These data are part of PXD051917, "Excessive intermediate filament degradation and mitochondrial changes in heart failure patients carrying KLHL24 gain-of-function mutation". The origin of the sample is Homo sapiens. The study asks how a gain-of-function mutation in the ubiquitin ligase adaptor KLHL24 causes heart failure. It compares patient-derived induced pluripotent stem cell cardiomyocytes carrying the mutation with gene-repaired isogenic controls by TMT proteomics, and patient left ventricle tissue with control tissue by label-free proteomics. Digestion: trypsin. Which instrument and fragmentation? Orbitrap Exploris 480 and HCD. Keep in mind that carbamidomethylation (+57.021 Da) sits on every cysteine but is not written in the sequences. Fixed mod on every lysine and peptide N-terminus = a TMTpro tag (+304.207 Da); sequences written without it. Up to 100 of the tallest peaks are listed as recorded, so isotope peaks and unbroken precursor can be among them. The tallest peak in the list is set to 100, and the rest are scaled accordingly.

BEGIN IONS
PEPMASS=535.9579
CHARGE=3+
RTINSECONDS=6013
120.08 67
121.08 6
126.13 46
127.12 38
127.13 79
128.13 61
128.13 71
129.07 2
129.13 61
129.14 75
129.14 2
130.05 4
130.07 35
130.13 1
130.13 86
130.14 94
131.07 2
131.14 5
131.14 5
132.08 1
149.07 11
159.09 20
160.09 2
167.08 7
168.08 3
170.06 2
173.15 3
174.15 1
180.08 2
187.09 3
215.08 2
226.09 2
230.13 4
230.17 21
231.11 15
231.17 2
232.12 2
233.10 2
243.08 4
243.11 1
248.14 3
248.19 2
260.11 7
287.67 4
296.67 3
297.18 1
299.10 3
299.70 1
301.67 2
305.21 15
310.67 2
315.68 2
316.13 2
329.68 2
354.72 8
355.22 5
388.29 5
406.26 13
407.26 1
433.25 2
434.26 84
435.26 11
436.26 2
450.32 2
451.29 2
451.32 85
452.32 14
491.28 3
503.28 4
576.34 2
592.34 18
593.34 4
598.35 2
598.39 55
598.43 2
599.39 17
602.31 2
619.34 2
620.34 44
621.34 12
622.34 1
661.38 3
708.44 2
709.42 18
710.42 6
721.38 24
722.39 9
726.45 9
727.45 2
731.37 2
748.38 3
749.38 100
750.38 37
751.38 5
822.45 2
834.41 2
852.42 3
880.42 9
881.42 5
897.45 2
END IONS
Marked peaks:
y1 451.32
y2 598.39
y2++ 299.70
y3 726.45
b1 434.26
b2 620.34
b3 749.38
b4 880.42
y3-H2O 708.44
y3-NH3 709.42
b3-H2O 731.37
a1 406.26
a2 592.34
a3 721.38
a4 852.42
internal MQ 260.11
internal WE 316.13
immonium F 120.08
immonium W 159.09
whole tag 305.21
tag reporter 126.13
tag reporter 127.12
tag reporter 127.13
tag reporter 128.13
tag reporter 128.13
tag reporter 129.13
tag reporter 129.14
tag reporter 129.14
tag reporter 130.13
tag reporter 130.13
tag reporter 130.14
tag reporter 131.14
tag reporter 131.14
immonium F M+1 121.08
immonium W M+1 160.09
a1 M+1 407.26
b1 M+1 435.26
b1 M+2 436.26
y1 M+1 452.32
a2 M+1 593.34
y2 M+1 599.39
b2 M+1 621.34
b2 M+2 622.34
y3-NH3 M+1 710.42
a3 M+1 722.39
y3 M+1 727.45
b3 M+1 750.38
b3 M+2 751.38
b4 M+1 881.42
Candidates, best first:
1. EWEMQFK, probability 99%
Molecular formula: C62[13C]14H114N12[15N]4O19S | Monoisotopic mass: 1604.8518 Da | Intensity explained: 87% | Bond coverage: 6 of 6 | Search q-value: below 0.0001 | Stretches of unproven order: none